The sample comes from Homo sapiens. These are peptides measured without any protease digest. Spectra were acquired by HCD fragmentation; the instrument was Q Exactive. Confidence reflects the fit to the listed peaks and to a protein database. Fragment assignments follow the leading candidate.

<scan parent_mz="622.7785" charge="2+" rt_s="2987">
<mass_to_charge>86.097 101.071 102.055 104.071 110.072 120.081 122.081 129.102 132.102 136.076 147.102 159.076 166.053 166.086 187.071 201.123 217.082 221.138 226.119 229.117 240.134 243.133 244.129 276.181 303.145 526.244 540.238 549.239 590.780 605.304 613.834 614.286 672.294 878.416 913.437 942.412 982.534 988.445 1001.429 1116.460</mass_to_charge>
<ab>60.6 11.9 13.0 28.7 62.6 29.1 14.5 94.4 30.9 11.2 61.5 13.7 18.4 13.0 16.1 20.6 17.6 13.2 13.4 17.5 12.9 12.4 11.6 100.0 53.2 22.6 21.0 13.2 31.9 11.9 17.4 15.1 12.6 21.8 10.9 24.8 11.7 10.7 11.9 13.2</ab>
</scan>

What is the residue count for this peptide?
Residue count: 9.

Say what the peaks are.
166.086 (y1) | 303.145 (y2) | 1001.429 (y7) | 1116.460 (y8) | 244.129 (b2) | 942.412 (b7) | 540.238 (b8++) | 226.119 (b2-H2O) | 878.416 (b7-CH4SO) | 590.780 (parent-CH4SO++) | 102.055 (imm. E) | 110.072 (imm. H) | 120.081 (imm. F)

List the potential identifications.
KDWEM(+15.99)HVHF - almost certain, 99%